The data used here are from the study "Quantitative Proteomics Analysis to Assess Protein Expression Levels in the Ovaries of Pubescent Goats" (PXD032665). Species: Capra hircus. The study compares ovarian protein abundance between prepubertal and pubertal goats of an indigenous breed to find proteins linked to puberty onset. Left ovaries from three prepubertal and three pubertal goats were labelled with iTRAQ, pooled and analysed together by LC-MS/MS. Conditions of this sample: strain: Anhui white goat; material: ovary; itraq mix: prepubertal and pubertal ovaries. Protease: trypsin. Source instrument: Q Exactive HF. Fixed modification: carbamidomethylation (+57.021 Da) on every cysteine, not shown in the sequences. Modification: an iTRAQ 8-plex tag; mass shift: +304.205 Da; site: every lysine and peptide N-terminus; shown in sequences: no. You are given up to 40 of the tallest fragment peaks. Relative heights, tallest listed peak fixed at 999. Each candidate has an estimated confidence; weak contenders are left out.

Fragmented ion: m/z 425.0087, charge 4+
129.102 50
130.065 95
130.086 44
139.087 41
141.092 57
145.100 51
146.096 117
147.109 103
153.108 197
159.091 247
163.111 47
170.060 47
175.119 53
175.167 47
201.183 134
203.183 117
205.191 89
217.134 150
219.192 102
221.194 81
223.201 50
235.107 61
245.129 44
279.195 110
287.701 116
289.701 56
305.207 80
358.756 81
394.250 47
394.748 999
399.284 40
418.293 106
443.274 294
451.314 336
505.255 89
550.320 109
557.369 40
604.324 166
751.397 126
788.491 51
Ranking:
1) LRVDPVN[+0.9840]FK (confidence 95%)
PTMs: deamidation on N7 | Calculated mass: 1696.0133 Da | Precursor mass error: -4.5 ppm | Intensity explained: 42% | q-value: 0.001 | Order not shown by the fragments: V3-D4, V6-N7
Marked peaks: 451.314: y1 | 418.293: b1 | 287.701: b2++ | 788.491: b4 | 394.748: b4++ | 443.274: b5++ | 550.320: b7++ | 557.369: b2-NH3